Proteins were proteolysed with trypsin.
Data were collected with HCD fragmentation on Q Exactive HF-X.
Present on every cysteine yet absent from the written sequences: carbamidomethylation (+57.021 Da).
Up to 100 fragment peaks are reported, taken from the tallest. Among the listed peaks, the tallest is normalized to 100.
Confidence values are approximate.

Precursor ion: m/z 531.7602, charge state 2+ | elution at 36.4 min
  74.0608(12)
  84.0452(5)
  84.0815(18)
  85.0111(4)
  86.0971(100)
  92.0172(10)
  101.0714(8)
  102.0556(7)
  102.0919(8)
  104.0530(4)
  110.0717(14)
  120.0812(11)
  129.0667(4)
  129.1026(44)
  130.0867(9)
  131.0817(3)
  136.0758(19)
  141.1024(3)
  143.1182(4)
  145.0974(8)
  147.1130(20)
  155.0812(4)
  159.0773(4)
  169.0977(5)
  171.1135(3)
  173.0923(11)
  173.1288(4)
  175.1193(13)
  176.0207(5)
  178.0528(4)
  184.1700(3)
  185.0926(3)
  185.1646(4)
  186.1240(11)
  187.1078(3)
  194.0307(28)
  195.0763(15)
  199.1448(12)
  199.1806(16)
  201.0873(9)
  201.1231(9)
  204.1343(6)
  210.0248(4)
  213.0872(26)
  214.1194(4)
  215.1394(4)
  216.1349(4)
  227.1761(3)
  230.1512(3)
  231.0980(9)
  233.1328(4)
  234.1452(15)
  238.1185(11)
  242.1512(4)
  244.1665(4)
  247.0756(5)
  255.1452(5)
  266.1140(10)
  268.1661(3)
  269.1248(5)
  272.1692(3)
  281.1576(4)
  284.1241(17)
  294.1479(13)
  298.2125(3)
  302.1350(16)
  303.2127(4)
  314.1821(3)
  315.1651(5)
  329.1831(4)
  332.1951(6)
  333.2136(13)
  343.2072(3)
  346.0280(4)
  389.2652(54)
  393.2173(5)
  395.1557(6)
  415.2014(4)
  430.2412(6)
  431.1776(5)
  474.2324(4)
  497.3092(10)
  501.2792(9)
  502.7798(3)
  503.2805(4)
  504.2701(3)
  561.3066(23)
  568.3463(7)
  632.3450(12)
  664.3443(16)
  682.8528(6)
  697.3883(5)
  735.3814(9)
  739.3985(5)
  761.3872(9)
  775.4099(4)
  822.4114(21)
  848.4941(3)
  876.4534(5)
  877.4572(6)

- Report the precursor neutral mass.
  By the relation M = (m/z − 1.00728) × 2, M is 1061.506 Da.

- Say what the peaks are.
  147.1130 = y1; 632.3450 = y5; 761.3872 = y6; 231.0980 = b2; 302.1350 = b3; 431.1776 = b4; 129.1026 = y1-H2O; 130.0867 = y1-NH3; 201.1231 = y2-NH3; 213.0872 = b2-H2O; 284.1241 = b3-H2O; 74.0608 = a1; 415.2014 = int. LDW; 84.0452 = imm. E-H2O; 84.0815 = imm. K-NH3; 86.0971 = imm. L/I; 102.0556 = imm. E

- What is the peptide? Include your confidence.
  TEAELDWAK (prob. 90%)
Likely interfering peptide: GAISAYASAPR [z=2] - 129.0667 = b2; 175.1193 = y1; 242.1512 = b3; 329.1831 = b4; 343.2072 = y3; 430.2412 = y4; 501.2792 = y5; 664.3443 = y6; 735.3814 = y7; 822.4114 = y8